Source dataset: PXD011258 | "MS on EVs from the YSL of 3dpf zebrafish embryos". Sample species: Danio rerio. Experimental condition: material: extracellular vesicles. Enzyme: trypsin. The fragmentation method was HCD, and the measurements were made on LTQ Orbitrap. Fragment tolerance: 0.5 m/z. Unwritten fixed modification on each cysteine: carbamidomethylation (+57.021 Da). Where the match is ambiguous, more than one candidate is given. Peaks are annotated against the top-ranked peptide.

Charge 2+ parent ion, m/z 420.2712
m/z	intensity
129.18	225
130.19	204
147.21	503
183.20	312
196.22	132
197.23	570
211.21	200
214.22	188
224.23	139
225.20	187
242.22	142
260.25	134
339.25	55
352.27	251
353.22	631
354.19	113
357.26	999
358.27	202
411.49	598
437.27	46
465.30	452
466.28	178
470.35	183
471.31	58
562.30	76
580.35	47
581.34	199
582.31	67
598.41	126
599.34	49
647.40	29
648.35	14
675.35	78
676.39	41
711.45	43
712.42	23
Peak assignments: 129.18 [y1-H2O], 147.21 [y1], 214.22 [a2], 224.23 [b2-H2O], 225.20 [b2-NH3], 242.22 [b2], 260.25 [y2], 339.25 [y3-H2O], 352.27 [b3-H2O], 353.22 [b3-NH3], 354.19 [b3-NH3 isotope], 357.26 [y3], 358.27 [y3 isotope], 411.49 [precursor-H2O²⁺], 465.30 [b4-H2O], 470.35 [y4], 471.31 [y4 isotope], 562.30 [b5-H2O], 580.35 [b5], 581.34 [y5-NH3], 582.31 [y5-NH3 isotope], 598.41 [y5], 599.34 [y5 isotope], 675.35 [b6-H2O], 711.45 [y6], 712.42 [y6 isotope]
Peptide call: QLQIPIK - near certain, 99%
Modified residues: none
Precursor error: +0.2 ppm
Bonds covered: 6 of 6
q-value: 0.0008
Termini: one end was not made by the enzyme